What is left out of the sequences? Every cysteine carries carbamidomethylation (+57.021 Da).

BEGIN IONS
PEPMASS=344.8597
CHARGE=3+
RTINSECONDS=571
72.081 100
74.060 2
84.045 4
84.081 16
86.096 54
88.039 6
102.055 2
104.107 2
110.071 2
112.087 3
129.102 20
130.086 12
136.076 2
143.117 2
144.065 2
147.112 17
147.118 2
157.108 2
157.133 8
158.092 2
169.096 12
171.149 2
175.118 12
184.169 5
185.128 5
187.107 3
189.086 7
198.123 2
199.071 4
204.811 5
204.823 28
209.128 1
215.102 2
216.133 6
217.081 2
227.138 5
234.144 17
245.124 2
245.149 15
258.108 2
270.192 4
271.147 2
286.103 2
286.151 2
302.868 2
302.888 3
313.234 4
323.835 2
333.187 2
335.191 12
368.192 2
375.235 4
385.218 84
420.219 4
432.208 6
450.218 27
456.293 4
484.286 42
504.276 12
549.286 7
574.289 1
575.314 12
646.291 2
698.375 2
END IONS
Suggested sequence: RLDVVDTSK [0.99]
Modifications: none
Precursor mass error: -3.7 ppm
Matched intensity: 72%
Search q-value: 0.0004
Measured neutral mass: 1031.557 Da
Fragment annotation:
  147.112 y_1
  74.060 y_1(2+)
  234.144 y_2
  335.191 y_3
  450.218 y_4
  549.286 y_5
  270.192 b_2
  385.218 b_3
  484.286 b_4
  698.375 b_6
  129.102 y_1-H2O
  130.086 y_1-NH3
  216.133 y_2-H2O
  432.208 y_4-H2O
  368.192 b_3-NH3
  456.293 a_4
  187.107 DV-CO internal
  189.086 TS internal
  199.071 DT-H2O internal
  215.102 DV internal
  217.081 DT internal
  72.081 imm. V
  84.081 imm. K-NH3
  86.096 imm. L/I
  88.039 imm. D
  112.087 imm. R-NH3

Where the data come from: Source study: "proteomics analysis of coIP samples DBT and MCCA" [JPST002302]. Sample species: Mus musculus. Experimental condition: genotype: wild type; treatment: anti-DBT antibody pull-down. Digestion: trypsin. MS/MS on Q Exactive, fragmentation by HCD.